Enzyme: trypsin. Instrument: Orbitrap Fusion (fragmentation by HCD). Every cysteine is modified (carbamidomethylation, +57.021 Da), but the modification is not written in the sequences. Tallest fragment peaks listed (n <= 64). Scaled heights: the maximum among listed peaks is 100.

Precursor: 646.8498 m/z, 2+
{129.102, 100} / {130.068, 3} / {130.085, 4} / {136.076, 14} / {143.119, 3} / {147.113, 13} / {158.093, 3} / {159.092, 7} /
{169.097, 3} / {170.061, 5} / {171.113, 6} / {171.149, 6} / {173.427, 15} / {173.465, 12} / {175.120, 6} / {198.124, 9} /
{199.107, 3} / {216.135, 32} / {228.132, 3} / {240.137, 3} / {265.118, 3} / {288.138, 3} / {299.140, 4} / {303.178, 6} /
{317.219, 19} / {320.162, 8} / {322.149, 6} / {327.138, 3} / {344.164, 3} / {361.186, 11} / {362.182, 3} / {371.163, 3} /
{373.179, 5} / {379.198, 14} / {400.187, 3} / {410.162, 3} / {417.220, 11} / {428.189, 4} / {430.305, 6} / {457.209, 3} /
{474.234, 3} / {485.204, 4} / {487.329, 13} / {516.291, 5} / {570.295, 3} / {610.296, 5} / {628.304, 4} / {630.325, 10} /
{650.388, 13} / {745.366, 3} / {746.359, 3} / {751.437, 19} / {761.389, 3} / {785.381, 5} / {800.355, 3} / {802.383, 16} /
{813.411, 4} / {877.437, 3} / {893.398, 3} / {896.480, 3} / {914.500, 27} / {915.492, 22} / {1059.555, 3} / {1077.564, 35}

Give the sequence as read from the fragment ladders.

Precursor neutral mass is 1291.685 Da (m/z 646.8498, charge state 2+).

The y ladder begins at 19.018 (water plus a proton) and is read from the C-terminus:
y1 147.113: +128.095 = K
y3 317.219: +170.106 = possibly A + V, or G + L/I
y4 430.305: +113.086 = L/I
y5 487.329: +57.024 = G
y6 650.388: +163.059 = Y
y7 751.437: +101.049 = T
y8 914.500: +163.063 = Y
y9 1077.564: +163.064 = Y
Delta mass, final y ion to intact peptide (MH+): 215.13 = possibly K + S

The b ions, taken from the N-terminus, build up from a proton (1.007):
b2 216.135: +215.128 = possibly K + S
b3 379.198: +163.063 = Y

Result: [215.128 Da]YYTYGL[170.106 Da]K, incomplete where a mass is shown. I and L are not distinguished.

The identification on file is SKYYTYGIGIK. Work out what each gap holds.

215.128 = SK (calculated 215.127)
170.106 = GI (calculated 170.106)
Its calculated mass is 1291.681 Da, and the precursor gives 1291.685.

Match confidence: 99%
Annotated peaks:
129.10: y1-H2O
130.09: y1-NH3
136.08: imm. Y
143.12: int GI-CO
147.11: y1
171.11: int GI
198.12: b2-H2O
199.11: b2-NH3
216.14: b2
265.12: int YT
317.22: y3
361.19: b3-H2O
379.20: b3
430.31: y4
485.20: int YTYG
487.33: y5
650.39: y6
751.44: y7
914.50: y8
1059.56: y9-H2O
1077.56: y9